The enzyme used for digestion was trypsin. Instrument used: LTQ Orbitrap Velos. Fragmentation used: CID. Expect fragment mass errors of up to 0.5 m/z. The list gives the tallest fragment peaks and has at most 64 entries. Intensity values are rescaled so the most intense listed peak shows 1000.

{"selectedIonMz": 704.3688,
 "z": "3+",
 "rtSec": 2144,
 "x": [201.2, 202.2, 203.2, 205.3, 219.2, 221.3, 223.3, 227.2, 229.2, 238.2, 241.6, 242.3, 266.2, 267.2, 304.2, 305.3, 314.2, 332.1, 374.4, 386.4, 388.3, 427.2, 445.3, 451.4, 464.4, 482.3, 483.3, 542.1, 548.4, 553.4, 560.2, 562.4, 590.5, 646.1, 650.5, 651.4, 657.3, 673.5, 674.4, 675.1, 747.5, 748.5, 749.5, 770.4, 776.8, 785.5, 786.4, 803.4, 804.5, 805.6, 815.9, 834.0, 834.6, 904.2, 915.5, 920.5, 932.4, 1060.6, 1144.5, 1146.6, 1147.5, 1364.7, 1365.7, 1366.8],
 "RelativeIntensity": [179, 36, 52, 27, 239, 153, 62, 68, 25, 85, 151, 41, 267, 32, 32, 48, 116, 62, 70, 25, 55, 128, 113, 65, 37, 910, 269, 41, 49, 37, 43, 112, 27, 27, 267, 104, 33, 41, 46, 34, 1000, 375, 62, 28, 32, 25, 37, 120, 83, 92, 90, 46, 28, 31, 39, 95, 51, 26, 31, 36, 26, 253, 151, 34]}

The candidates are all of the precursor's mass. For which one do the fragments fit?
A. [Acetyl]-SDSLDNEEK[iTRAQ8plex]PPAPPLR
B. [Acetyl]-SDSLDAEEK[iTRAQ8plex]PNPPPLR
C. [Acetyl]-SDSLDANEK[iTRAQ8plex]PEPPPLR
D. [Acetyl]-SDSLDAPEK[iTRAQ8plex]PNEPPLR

A = [Acetyl]-SDSLDNEEK[iTRAQ8plex]PPAPPLR. Matched ions (b and y): 16 for A, 7 for B, 9 for C and 7 for D.

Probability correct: 99%
Peak identities:
227.2: b2-H2O
241.6: y4²⁺
304.2: a3
314.2: b3-H2O
332.1: b3
374.4: y7²⁺
427.2: b4-H2O
445.3: b4
464.4: y4-H2O
482.3: y4
483.3: y4 iso1
553.4: y5
560.2: b5
590.5: y8²⁺
650.5: y6
651.4: y6 iso1
657.3: b6-NH3
747.5: y7
748.5: y7 iso1
786.4: b7-NH3
803.4: b7
834.0: y12²⁺
932.4: b8
1364.7: b9
1365.7: b9 iso1